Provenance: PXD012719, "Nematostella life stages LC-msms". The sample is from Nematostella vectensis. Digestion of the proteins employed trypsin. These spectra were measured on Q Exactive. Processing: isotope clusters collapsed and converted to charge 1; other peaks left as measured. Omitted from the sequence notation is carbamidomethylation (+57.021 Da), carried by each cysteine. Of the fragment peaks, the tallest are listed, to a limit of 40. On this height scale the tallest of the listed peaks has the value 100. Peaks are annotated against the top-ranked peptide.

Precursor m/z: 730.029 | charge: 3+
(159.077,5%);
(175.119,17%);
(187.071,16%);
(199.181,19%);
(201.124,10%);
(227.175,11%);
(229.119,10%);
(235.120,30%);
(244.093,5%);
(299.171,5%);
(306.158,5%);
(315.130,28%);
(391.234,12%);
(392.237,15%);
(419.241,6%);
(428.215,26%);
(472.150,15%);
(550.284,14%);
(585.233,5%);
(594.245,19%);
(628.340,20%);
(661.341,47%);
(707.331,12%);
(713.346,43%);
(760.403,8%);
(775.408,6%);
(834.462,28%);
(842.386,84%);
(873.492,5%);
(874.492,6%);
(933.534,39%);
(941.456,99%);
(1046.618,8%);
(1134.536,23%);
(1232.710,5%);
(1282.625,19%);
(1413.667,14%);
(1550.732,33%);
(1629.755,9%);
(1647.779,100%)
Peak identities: a(2)+ 159.077 | y(1)+ 175.119 | b(2)+ 187.071 | int LI-CO 199.181 | int VE-CO 201.124 | int LI 227.175 | int VE 229.119 | int PH 235.120 | int DQ 244.093 | y(2)+ 306.158 | b(3)+ 315.130 | y(3)+ 419.241 | b(4)+ 428.215 | y(4)+ 550.284 | int PHMNN 594.245 | y(11)++ 707.331 | y(5)+ 713.346 | b(7)+ 775.408 | y(6)+ 842.386 | y(7)+ 941.456 | b(10)+ 1134.536 | y(10)+ 1282.625 | y(11)+ 1413.667 | y(12)+ 1550.732 | y(13)-H2O+ 1629.755 | y(13)+ 1647.779
Proposed sequence: ADQLIPHMNNIVEYMLMR - high
Mods: none; Molecular formula: C95H154N26O27S3; Matched intensity: 75%; Backbone bonds with an ion: 15 of 17; Protein match: Importin N-terminal domain-containing protein (NEMVEDRAFT_v1g243273, A7S6U9); Position in protein: 245-262